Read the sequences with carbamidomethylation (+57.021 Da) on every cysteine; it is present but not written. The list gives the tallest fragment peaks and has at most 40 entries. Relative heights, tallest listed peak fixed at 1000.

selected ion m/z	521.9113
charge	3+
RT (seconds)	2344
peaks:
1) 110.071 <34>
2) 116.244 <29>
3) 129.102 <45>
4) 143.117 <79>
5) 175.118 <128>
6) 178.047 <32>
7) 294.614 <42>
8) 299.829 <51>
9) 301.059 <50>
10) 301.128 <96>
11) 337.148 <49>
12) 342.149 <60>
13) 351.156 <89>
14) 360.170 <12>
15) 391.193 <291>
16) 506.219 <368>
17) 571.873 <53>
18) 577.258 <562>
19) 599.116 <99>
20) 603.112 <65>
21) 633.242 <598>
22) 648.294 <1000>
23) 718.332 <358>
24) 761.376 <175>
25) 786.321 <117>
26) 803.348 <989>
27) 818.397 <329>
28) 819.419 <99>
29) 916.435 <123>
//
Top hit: HYW(diox)NIGIAADTDR
Est. probability: 85%
Alternatives: anything else (15%)
Mods: dioxidation on W3
Chemical formula: C68H98N20O23
Error: +0.4 ppm
Cleavages seen: 9 of 12
From protein: Dihydrolipoyllysine-residue acetyltransferase component of pyruvate dehydrogenase complex (pdhC, Q59821)
Location: 290-302
Protein's organism: Staphylococcus aureus
Peak annotations:
* 110.071 = imm H
* 175.118 = y1
* 301.128 = b2
* 391.193 = y3
* 506.219 = y4
* 577.258 = y5
* 633.242 = b4
* 648.294 = y6
* 761.376 = y7
* 786.321 = b6-NH3
* 803.348 = b6
* 818.397 = y8
* 916.435 = b7

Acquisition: In terms of species, the sample is from Staphylococcus aureus. Peptides were generated by digestion with trypsin. Instrument used: Orbitrap Fusion Lumos.